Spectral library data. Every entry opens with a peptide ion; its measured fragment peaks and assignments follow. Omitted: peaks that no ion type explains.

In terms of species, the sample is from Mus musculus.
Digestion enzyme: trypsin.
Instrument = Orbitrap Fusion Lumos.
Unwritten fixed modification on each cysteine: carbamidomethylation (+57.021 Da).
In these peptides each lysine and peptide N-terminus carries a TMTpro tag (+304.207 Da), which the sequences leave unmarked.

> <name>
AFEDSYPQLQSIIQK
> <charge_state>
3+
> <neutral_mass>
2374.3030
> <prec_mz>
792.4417
120.081 Th, 0.39 <immonium F>
136.077 Th, 1.00 <immonium Y>
198.125 Th, 0.18 <int. PQ-CO>
226.120 Th, 0.96 <int. PQ>
242.152 Th, 0.14 <int. QL>
305.216 Th, 0.35 <whole tag>
339.204 Th, 0.31 <int. PQL>
376.252 Th, 0.22 <b1>
451.323 Th, 0.94 <y1>
523.323 Th, 0.17 <b2>
562.359 Th, 0.22 <y2-NH3>
579.381 Th, 0.51 <y2>
652.368 Th, 0.21 <b3>
692.468 Th, 0.75 <y3>
767.383 Th, 0.59 <b4>
836.419 Th, 0.37 <b5-H2O>
854.423 Th, 1.00 <b5>
892.586 Th, 0.23 <y5>
989.500 Th, 0.46 <a6>
999.475 Th, 0.39 <b6-H2O>
1017.487 Th, 0.84 <b6>
Est. probability: 0.99

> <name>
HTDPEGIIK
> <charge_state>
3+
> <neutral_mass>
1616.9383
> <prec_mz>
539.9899
110.072 Th, 0.25 <immonium H>
185.095 Th, 0.05 <int. DP-CO>
199.109 Th, 0.20 <int. PE-CO>
213.088 Th, 0.15 <int. DP>
221.641 Th, 0.31 <b1^2>
227.104 Th, 0.24 <int. PE>
263.160 Th, 0.14 <b2-H2O^2>
272.167 Th, 0.06 <b2^2>
284.125 Th, 0.53 <int. PEG>
305.216 Th, 0.44 <whole tag>
320.676 Th, 0.26 <b3-H2O^2>
329.679 Th, 0.88 <b3^2>
378.204 Th, 0.08 <b4^2>
414.279 Th, 0.16 <a1>
442.276 Th, 0.34 <b1>
442.726 Th, 0.08 <b5^2>
451.322 Th, 1.00 <y1>
471.236 Th, 0.08 <b6^2>
543.328 Th, 0.08 <b2>
564.407 Th, 0.54 <y2>
640.344 Th, 0.12 <b3-H2O>
658.350 Th, 0.95 <b3>
734.513 Th, 0.18 <y4>
941.464 Th, 0.05 <b6>
Est. probability: 0.99

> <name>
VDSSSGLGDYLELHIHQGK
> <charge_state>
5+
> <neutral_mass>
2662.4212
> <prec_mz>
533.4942
102.056 Th, 0.11 <immonium E>
110.072 Th, 0.64 <immonium H>
136.076 Th, 1.00 <immonium Y>
143.118 Th, 0.40 <int. GL-CO>
171.114 Th, 0.15 <int. GL>
251.152 Th, 0.19 <int. LH>
286.141 Th, 0.08 <int. LGD>
305.215 Th, 0.14 <whole tag>
336.120 Th, 0.10 <int. GDY>
380.195 Th, 0.22 <int. ELH>
387.236 Th, 0.28 <y4^2>
451.323 Th, 0.28 <y1>
493.278 Th, 0.13 <int. LELH>
508.343 Th, 0.65 <y2>
512.307 Th, 0.23 <y6^2>
568.851 Th, 0.17 <y7^2>
624.864 Th, 0.08 <y8-NH3^2>
633.368 Th, 0.13 <y8^2>
636.403 Th, 0.44 <y3>
689.915 Th, 0.22 <y9^2>
773.464 Th, 0.64 <y4>
837.433 Th, 0.08 <b6>
857.475 Th, 0.18 <y12^2>
857.978 Th, 0.21 <y12^2 13C>
Est. probability: 0.99

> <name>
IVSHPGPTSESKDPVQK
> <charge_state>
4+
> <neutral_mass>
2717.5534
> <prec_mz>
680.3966
110.072 Th, 0.95 <immonium H>
155.082 Th, 0.15 <int. PG>
171.114 Th, 0.07 <int. PT-CO>
199.109 Th, 0.05 <int. PT>
305.217 Th, 0.23 <whole tag>
325.189 Th, 0.05 <int. PVQ>
362.230 Th, 0.08 <b4-H2O^2>
371.236 Th, 0.17 <b4^2>
390.307 Th, 0.20 <a1>
418.300 Th, 0.55 <b1>
448.272 Th, 0.08 <b6^2>
451.323 Th, 0.35 <y1>
517.368 Th, 0.49 <b2>
562.355 Th, 0.11 <y2-NH3>
576.411 Th, 0.05 <a3>
579.381 Th, 0.36 <y2>
586.396 Th, 0.23 <b3-H2O>
604.402 Th, 1.00 <b3>
635.369 Th, 0.09 <int. SKD>
648.700 Th, 0.06 <b13^3>
660.043 Th, 0.07 <y13^3>
661.920 Th, 0.08 <y6^2>
678.454 Th, 0.10 <y3>
705.430 Th, 0.08 <y7^2>
713.465 Th, 0.45 <a4>
723.450 Th, 0.25 <b4-H2O>
741.458 Th, 0.45 <b4>
758.482 Th, 0.05 <y4-NH3>
764.417 Th, 0.08 <int. ESKD>
775.503 Th, 0.86 <y4>
813.467 Th, 0.08 <y9^2>
855.488 Th, 0.05 <y10-NH3^2>
864.004 Th, 0.05 <y10^2>
890.534 Th, 0.08 <y5>
912.515 Th, 0.21 <y11^2>
941.034 Th, 0.08 <y12^2>
989.568 Th, 0.07 <y13^2>
1070.582 Th, 0.05 <b15^2>
Est. probability: 0.99

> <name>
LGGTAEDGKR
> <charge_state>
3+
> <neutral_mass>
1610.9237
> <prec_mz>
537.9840
102.056 Th, 0.18 <immonium E>
112.088 Th, 0.15 <immonium R-NH3>
175.120 Th, 0.81 <y1>
305.216 Th, 0.57 <whole tag>
332.727 Th, 1.00 <y3^2>
390.241 Th, 0.24 <y4^2>
390.305 Th, 0.15 <a1>
418.305 Th, 0.33 <b1>
475.322 Th, 0.14 <b2>
532.345 Th, 0.22 <b3>
615.384 Th, 0.14 <b4-H2O>
633.397 Th, 0.33 <b4>
664.449 Th, 0.41 <y3>
704.429 Th, 0.19 <b5>
719.403 Th, 0.15 <b9^2>
719.907 Th, 0.22 <b9^2 13C>
833.472 Th, 0.14 <b6>
948.496 Th, 0.35 <b7>
1194.635 Th, 0.42 <y9>
Est. probability: 0.99

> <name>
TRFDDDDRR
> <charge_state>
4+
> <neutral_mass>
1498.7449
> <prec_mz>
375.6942
112.087 Th, 0.21 <immonium R-NH3>
120.082 Th, 0.15 <immonium F>
158.093 Th, 0.10 <y1-NH3>
166.115 Th, 0.42 <y2^2>
175.120 Th, 0.48 <y1>
215.115 Th, 0.09 <y3-NH3^2>
223.628 Th, 1.00 <y3^2>
272.140 Th, 0.04 <y4-H2O^2>
281.142 Th, 0.15 <y4^2>
281.686 Th, 0.07 <b2^2>
305.217 Th, 0.09 <whole tag>
314.198 Th, 0.06 <y2-NH3>
338.655 Th, 0.05 <y5^2>
412.734 Th, 0.08 <b4^2>
429.220 Th, 0.07 <y3-NH3>
469.707 Th, 0.09 <y7^2>
470.250 Th, 0.08 <b5^2>
527.760 Th, 0.07 <b6^2>
Est. probability: 0.99